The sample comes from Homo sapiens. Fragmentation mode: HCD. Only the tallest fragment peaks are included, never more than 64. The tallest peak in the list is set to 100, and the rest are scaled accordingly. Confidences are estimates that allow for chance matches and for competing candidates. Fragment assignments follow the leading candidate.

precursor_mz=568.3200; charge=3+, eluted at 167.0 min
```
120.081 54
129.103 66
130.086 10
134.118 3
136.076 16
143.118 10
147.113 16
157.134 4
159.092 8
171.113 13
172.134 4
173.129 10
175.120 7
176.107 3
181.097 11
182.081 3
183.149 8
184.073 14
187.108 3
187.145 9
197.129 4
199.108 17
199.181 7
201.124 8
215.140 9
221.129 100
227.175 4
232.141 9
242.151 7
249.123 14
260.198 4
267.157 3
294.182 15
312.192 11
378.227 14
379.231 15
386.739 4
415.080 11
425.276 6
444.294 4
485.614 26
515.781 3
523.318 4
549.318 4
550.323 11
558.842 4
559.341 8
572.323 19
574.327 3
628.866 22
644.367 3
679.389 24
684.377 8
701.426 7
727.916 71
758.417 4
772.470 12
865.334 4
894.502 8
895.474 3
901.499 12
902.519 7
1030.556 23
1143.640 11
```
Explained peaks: y1 175.120, y2 232.141, y4 444.294, y6 701.426, y7 772.470, y7++ 386.739, y9 1030.556, y9++ 515.781, y10 1143.640, y10++ 572.323, y11++ 628.866, y12++ 679.389, y13++ 727.916, y13+++ 485.614, b2 249.123, y7-NH3++ 378.227, a2 221.129, int(PT-CO) 171.113, int(PT-H2O) 181.097, int(TI-CO) 187.145, int(TI-H2O) 197.129, int(PT) 199.108, int(IL-CO) 199.181, int(TI) 215.140, int(IL) 227.175, int(PTI-H2O) 294.182, int(PTI) 312.192, int(PTIL) 425.276, imm(F) 120.081
First choice: TFPTILEEAKELVGR (confidence 99%)
PTMs: none
Calculated mass: 1701.9301 Da
Explained intensity: 63%
Bond coverage: 10 of 14
Protein match: Protein diaphanous homolog 1 (DIAPH1, O60610)
Protein positions: 1256-1270
Protein's organism: Homo sapiens
Residues the ladder does not order: T1-F2, K10-E11, L12-V13